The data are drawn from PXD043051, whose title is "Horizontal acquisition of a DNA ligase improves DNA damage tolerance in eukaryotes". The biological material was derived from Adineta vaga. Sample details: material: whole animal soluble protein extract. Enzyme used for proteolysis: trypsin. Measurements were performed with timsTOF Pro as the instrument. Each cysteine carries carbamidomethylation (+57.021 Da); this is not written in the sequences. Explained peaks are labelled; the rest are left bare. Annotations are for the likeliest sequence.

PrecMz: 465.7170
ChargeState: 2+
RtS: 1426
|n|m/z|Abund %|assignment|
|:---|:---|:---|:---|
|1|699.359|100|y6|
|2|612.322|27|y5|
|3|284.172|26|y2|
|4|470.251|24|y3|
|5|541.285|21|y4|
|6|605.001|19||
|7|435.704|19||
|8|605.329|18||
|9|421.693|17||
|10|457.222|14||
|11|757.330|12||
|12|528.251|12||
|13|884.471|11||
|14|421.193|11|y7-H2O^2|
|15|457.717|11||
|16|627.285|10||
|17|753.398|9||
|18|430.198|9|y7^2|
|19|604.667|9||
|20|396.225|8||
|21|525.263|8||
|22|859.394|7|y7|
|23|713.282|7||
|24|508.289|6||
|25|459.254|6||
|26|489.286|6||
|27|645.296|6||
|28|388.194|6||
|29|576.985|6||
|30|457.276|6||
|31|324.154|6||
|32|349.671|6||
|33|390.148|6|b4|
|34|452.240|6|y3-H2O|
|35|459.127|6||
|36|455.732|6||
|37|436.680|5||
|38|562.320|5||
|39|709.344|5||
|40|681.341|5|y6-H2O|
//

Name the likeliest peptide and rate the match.
- ACSAAWHK - 99%

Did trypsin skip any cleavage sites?
No.

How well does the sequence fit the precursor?
Expected m/z 465.7162; deviation +1.8 ppm.

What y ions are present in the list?
y2, y3, y4, y5, y6 and y7.